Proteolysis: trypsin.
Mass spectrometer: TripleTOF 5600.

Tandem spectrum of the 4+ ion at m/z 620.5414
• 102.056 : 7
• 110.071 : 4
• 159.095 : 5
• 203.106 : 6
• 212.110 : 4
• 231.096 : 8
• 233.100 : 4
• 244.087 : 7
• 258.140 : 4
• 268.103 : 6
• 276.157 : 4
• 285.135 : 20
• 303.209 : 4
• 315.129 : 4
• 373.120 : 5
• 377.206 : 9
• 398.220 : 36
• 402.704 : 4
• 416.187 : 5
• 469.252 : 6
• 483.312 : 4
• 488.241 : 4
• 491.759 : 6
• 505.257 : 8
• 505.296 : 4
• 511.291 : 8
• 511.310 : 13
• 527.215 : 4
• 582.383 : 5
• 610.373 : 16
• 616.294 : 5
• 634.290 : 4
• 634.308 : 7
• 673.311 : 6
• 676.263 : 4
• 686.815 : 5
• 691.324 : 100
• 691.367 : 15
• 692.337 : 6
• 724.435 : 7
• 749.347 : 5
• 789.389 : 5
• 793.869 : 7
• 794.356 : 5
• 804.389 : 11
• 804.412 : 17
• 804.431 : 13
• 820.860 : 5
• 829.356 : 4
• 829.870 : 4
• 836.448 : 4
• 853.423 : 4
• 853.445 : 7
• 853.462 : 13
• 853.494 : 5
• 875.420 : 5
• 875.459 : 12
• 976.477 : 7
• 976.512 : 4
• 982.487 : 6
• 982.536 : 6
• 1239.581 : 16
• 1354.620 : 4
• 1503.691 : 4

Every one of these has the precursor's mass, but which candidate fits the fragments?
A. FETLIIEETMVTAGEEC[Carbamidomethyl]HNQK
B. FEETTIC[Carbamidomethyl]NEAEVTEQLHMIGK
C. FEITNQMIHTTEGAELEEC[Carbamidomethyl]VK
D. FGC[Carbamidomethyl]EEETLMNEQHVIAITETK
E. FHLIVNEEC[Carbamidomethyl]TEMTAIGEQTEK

Choice E (FHLIVNEEC[Carbamidomethyl]TEMTAIGEQTEK). Matched b and y ions stand at 0 for A, 1 for B, 0 for C, 2 for D and 17 for E.

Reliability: secure
Peak identities:
ion	m/z
imm. E	102.056
imm. H	110.071
int. TE	231.096
y2	276.157
b2	285.135
int. GEQ	315.129
y3	377.206
b3	398.220
y7(2+)	402.704
a4	483.312
y4-NH3	488.241
b8(2+)	491.759
y4	505.257
b4	511.310
b5	610.373
prec-NH3(4+)	616.294
y5	634.308
y6-H2O	673.311
b11(2+)	686.815
y6	691.324
b13-NH3(2+)	794.356
y7	804.412
b14-H2O(2+)	829.356
b14-NH3(2+)	829.870
b7	853.462
y8	875.459
y9	976.512
b8	982.487
b11-H2O	1354.620